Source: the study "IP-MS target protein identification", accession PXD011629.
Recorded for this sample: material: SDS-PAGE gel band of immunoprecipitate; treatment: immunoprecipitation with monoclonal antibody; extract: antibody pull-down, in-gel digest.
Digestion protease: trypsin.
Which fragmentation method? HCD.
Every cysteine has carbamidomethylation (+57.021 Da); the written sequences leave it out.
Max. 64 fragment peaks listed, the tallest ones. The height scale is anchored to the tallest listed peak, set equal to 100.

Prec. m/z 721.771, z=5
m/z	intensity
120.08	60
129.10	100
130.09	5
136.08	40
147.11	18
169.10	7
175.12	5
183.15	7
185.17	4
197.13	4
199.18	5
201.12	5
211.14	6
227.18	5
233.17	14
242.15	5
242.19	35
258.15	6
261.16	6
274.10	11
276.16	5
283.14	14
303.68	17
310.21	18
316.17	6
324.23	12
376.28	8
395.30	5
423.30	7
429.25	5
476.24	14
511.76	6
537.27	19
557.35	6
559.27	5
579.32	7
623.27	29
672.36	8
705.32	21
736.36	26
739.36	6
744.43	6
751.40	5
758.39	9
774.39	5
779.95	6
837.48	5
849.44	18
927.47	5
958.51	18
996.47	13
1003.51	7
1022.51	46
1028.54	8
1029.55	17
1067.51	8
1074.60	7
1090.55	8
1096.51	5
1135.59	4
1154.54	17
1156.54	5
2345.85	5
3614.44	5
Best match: LKPAFIKPYGTVTAANSSFLTDGASAM[Oxidation]LIM[Oxidation]AEEK
ID confidence: 90%
Intensity explained: 57%; Bonds covered: 13 of 33; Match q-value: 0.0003; Taxon: Homo sapiens; Precursor neutral mass: 3603.819 Da; Stretches of unproven order: L1-K2, P3-F5, I6-A14, N16-A24, A31-E32
Assignments: {"y1": 147.11, "y2": 276.16, "y4": 476.24, "y5": 623.27, "y6": 736.36, "y7": 849.44, "y8": 996.47, "y9": 1067.51, "y10": 1154.54, "b2": 242.19, "b5": 557.35, "b14++": 744.43, "b15++": 779.95, "y1-H2O": 129.10, "y1-NH3": 130.09, "y2-H2O": 258.15, "y5-CH4SO": 559.27, "y6-CH4SO": 672.36, "y9-CH4SO": 1003.51, "y10-CH4SO": 1090.55, "b4-NH3++": 197.13, "internal-TDG": 274.10, "internal-PAF": 316.17, "internal-PAFI": 429.25, "imm. F": 120.08, "imm. Y": 136.08}